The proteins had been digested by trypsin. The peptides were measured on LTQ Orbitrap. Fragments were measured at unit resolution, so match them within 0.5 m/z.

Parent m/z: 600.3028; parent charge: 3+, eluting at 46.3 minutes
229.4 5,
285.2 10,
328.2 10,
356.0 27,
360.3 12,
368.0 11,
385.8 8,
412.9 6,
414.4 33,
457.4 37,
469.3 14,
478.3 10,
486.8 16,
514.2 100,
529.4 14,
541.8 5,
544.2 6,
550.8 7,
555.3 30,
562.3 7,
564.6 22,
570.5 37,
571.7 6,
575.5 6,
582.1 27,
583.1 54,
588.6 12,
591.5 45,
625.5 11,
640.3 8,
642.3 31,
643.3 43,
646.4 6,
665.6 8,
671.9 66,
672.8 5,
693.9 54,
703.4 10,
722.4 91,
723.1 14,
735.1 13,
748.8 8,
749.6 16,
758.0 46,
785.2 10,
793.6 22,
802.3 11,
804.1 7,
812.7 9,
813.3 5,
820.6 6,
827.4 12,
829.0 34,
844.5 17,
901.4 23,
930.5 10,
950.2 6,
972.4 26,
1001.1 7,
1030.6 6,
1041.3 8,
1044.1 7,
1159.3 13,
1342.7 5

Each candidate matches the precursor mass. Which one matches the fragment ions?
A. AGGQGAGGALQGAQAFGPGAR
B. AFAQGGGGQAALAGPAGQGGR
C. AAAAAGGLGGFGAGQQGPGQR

Answer: C (AAAAAGGLGGFGAGQQGPGQR).

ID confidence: 99%
Fragment ions: {"360.3": "y3", "457.4": "y4", "229.4": "y4++", "514.2": "y5", "642.3": "y6", "385.8": "y7++", "827.4": "y8", "478.3": "y10++", "1159.3": "y12", "665.6": "y14++", "693.9": "y15++", "722.4": "y16++", "758.0": "y17++", "793.6": "y18++", "829.0": "y19++", "356.0": "b5", "583.1": "b8", "640.3": "b9", "844.5": "b11", "901.4": "b12", "972.4": "b13", "486.8": "b13++", "643.3": "b16++", "1342.7": "b17", "671.9": "b17++", "812.7": "b20++", "570.5": "b15-H2O++", "804.1": "b20-H2O++", "285.2": "b4 or y2-H2O"}